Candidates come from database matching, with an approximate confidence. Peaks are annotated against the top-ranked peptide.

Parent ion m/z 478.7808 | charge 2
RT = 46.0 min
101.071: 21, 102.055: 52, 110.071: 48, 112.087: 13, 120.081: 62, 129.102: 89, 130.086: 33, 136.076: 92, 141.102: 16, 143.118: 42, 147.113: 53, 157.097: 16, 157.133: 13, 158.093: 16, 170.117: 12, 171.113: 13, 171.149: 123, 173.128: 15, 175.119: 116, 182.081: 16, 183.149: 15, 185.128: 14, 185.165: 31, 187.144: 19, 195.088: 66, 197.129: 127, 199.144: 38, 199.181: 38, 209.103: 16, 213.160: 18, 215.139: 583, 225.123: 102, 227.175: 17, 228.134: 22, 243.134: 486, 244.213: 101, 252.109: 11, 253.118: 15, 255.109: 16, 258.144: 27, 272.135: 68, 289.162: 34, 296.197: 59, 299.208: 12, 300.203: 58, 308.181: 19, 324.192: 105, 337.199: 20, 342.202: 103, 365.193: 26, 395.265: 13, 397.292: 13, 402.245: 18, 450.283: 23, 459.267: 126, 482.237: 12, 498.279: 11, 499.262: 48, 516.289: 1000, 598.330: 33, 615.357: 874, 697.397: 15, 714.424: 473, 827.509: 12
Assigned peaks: 102.06 (a1), 112.09 (immonium R-NH3), 129.10 (int VG-CO), 143.12 (int GI-CO), 157.10 (int VG), 158.09 (y1-NH3), 171.11 (int GI), 171.15 (int VV-CO), 175.12 (y1), 185.17 (int LV-CO), 199.14 (int VV), 213.16 (int LV), 215.14 (a2), 225.12 (b2-H2O), 228.13 (int IN), 243.13 (b2), 272.14 (y2-NH3), 289.16 (y2), 308.18 (y6 2+), 324.19 (b3-H2O), 342.20 (b3), 402.25 (y3), 459.27 (y4), 499.26 (y5-NH3), 516.29 (y5), 598.33 (y6-NH3), 615.36 (y6), 697.40 (y7-NH3), 714.42 (y7), 827.51 (y8)
Sequences that fit:
  ELVVGGINR (99%)
Modifications: none
Calculated monoisotopic mass: 955.5451 Da
Intensity explained: 81%
Backbone bonds with an ion: 8 of 8
Protein: Lysine--tRNA ligase (EHI_047810, C4M7X2)
Protein positions: 234-242
Species: Entamoeba histolytica
Neutral mass: 955.547 Da
Order not fixed by the main ion series: none

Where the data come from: Sample from Entamoeba histolytica HM-1:IMSS. The sample: strain: HM-1:IMSS; material: trophozoites; genotype: HA-EhRacM overexpression; treatment: DSP crosslinking; medium: BIS medium; extract: anti-HA co-immunoprecipitation eluate. The proteins had been digested by trypsin. For these measurements the instrument was Orbitrap Fusion Lumos.